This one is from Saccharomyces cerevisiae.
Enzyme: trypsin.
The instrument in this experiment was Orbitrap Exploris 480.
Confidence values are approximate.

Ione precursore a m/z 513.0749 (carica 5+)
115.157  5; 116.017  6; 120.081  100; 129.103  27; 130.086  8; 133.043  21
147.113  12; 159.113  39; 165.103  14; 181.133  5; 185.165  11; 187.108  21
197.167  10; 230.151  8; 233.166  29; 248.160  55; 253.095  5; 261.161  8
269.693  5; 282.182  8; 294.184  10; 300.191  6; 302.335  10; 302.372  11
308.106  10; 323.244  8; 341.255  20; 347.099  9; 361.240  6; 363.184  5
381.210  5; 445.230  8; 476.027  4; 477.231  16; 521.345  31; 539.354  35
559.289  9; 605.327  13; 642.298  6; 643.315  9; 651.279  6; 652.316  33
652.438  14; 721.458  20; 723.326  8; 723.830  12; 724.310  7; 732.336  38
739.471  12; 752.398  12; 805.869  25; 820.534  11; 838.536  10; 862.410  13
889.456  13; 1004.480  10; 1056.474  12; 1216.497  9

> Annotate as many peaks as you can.
120.08,imm(F)
129.10,y1-H2O
130.09,y1-NH3
133.04,imm(C(cam))
147.11,y1
159.11,int SV-CO
187.11,int SV
230.15,y2-H2O
233.17,int LF-CO
248.16,y2
253.10,int DH
261.16,int LF
282.18,int LSV-H2O
300.19,int LSV
308.11,int FC[+57.0215]
323.24,b3-H2O
341.26,b3
361.24,b7-H2O++
363.18,y3
445.23,y7++
477.23,y4
521.35,b5-H2O
539.35,b5
559.29,y9++
605.33,y5
643.32,y11-H2O++
652.32,y11++
652.44,b6
721.46,b7-H2O
723.33,y12-H2O++
723.83,y12-NH3++
732.34,y12++
739.47,b7
752.40,y6
805.87,y13++
820.53,b8-H2O
838.54,b8
862.41,y14++
889.46,y7
1004.48,y8

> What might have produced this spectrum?
KVLPTLSVLFC[+57.0215]GEIDHFKNDTK
Confidence: confident

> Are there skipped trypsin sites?
2 altogether: after K1 and K18.

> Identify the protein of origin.
Mitochondrial import receptor subunit TOM40 (TOM40, P23644), residues 331 to 352.

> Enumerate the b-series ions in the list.
b3, b5, b6, b7 and b8.

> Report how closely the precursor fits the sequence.
The error is +0.8 ppm, given a calculated m/z of 513.0745.